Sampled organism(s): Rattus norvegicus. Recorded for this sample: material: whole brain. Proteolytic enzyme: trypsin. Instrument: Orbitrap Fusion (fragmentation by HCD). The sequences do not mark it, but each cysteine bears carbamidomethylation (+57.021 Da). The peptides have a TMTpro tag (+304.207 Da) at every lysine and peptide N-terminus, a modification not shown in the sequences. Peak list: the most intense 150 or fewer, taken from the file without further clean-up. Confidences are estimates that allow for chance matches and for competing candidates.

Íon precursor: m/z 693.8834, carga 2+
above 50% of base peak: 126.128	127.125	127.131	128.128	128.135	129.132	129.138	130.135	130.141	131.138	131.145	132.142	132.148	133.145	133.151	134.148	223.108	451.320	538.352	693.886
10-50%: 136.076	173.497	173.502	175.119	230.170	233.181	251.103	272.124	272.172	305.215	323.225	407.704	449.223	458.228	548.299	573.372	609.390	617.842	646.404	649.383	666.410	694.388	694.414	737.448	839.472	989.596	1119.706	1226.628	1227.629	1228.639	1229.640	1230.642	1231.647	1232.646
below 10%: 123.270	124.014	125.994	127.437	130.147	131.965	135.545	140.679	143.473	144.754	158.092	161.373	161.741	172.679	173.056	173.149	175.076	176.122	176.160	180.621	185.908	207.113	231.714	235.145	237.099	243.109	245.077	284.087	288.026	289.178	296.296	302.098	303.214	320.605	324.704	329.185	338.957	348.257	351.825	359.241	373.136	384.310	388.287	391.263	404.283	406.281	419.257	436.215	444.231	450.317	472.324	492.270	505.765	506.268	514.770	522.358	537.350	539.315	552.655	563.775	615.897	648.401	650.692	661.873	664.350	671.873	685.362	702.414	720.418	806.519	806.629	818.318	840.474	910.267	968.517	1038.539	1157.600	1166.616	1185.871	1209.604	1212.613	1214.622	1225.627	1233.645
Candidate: NEHETLLAR (0.99)
Calculated monoisotopic mass: 1385.7588 Da
Precursor error: -4.7 ppm
Source protein: Tubby protein homolog (Tub, O88808)
Neutral mass: 1385.752 Da
Peak labels:
ion	m/z
reporter ion	126.128
reporter ion	127.125
reporter ion	127.131
reporter ion	128.128
reporter ion	128.135
reporter ion	129.132
reporter ion	129.138
reporter ion	130.135
reporter ion	130.141
reporter ion	130.147
reporter ion	131.138
reporter ion	131.145
reporter ion	132.142
reporter ion	132.148
reporter ion	133.145
reporter ion	133.151
reporter ion	134.148
y1-NH3	158.092
y1	175.119
y1 isotope	176.122
cleaved tag	305.215
y3	359.241
a1	391.263
b4 2+	407.704
b1	419.257
b5-H2O 2+	449.223
b5 2+	458.228
y4	472.324
b6-H2O 2+	505.765
b6-H2O 2+ isotope	506.268
b6 2+	514.770
b2	548.299
y5	573.372
b3	685.362
precursor 2+	693.886
precursor 2+ isotope	694.388
y6	702.414
y7	839.472
y7 isotope	840.474
y8	968.517